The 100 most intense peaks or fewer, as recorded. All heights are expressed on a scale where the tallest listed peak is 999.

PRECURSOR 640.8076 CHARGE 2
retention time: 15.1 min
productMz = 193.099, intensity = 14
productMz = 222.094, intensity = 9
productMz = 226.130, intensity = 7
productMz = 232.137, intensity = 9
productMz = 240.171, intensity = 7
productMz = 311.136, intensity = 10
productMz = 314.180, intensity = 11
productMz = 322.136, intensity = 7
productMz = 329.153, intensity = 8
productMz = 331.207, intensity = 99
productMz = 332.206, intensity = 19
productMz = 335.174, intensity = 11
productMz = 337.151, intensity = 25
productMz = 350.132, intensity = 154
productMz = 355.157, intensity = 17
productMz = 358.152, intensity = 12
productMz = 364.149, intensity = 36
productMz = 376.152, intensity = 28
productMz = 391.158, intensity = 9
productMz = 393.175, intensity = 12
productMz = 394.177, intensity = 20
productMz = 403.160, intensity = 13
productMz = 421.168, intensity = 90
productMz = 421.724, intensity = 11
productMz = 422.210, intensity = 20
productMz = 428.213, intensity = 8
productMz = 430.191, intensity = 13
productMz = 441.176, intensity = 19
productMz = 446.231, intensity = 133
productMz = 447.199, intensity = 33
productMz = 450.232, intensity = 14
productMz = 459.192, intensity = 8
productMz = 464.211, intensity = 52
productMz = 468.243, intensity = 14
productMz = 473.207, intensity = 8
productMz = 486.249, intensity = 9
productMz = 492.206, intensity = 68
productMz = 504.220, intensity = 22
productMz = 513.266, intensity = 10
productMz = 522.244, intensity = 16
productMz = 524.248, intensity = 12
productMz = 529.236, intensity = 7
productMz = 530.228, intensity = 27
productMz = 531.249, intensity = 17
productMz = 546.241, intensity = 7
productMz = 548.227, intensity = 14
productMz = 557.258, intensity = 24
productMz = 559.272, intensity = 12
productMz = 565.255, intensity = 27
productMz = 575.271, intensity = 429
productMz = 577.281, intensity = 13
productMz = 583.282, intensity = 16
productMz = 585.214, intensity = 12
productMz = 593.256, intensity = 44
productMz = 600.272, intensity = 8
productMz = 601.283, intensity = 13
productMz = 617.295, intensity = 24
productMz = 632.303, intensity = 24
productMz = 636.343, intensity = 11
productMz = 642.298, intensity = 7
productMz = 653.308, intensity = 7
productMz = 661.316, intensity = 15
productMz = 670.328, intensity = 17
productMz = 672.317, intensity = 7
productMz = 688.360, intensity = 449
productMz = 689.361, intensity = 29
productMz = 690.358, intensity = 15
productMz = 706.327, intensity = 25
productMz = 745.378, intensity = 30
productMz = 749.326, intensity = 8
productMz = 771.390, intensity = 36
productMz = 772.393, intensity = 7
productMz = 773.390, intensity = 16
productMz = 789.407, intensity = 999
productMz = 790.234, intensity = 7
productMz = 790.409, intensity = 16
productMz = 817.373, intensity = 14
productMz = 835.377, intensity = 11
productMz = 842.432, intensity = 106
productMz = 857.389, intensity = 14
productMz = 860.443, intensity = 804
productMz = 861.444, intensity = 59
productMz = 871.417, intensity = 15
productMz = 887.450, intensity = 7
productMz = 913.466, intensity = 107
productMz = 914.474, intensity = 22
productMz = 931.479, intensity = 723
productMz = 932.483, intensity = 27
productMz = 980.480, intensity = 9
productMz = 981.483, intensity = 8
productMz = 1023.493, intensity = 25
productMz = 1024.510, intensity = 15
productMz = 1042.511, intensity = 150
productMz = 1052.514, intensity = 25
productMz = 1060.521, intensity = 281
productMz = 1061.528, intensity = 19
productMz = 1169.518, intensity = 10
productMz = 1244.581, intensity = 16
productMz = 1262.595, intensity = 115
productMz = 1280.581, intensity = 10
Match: GYEAATLEDVGR
Match probability: 99%
Modifications: none
Error: -3.0 ppm
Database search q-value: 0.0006
Observed mass: 1279.601 Da
Residues whose order the peaks leave open: G1-Y2, G11-R12
Peak labels: a2 (193.10), y2 (232.14), y3-NH3 (314.18), a3 (322.14), y3 (331.21), b3 (350.13), internal-YEA (364.15), a4 (393.18), b4-H2O (403.16), b4 (421.17), y8-H2O^2 (421.72), y8-NH3^2 (422.21), y4 (446.23), a5 (464.21), b5 (492.21), y10-NH3^2 (522.24), y5-H2O (557.26), a6 (565.26), y5 (575.27), b6 (593.26), y6 (688.36), y6 iso1 (689.36), y6 iso2 (690.36), y7-H2O (771.39), y7-H2O iso1 (772.39), y7 (789.41), y7 iso1 (790.41), b8-H2O (817.37), b8 (835.38), y8-H2O (842.43), y8 (860.44), y8 iso1 (861.44), y9-H2O (913.47), y9-H2O iso1 (914.47), y9 (931.48), y9 iso1 (932.48), y10-H2O (1042.51), y10 (1060.52), y10 iso1 (1061.53)

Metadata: The peptides come from proteins digested with trypsin. Spectra were acquired on timsTOF Pro.